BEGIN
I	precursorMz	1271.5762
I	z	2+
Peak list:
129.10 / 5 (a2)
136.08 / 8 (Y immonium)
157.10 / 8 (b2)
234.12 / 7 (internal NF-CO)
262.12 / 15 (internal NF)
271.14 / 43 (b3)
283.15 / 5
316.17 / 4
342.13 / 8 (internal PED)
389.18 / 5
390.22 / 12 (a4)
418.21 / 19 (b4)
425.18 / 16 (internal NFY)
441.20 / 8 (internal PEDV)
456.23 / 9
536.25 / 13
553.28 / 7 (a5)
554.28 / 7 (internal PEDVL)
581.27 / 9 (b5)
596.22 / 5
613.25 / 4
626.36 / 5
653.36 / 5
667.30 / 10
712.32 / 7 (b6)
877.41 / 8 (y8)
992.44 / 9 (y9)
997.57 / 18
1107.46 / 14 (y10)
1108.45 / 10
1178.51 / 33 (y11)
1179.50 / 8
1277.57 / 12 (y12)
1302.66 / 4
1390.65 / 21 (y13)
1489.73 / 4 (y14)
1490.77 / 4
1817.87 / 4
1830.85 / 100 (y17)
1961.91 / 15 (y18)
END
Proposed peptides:
1. GVNFYMPEDVLVADDFSN[Ammonia-loss]DANVK (prob. 35%)
2. GVNFYMPEDVLVADDFSNDAN[Ammonia-loss]VK (prob. 35%)
Too few site-determining ions to place the modification firmly.
Precursor neutral mass: 2541.138 Da

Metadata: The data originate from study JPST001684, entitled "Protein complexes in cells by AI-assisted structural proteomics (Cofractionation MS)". Taxon: Bacillus subtilis subsp. subtilis str. 168. Conditions of this sample: strain: 168. Digestion was done with trypsin. Note that the instrument was Q Exactive.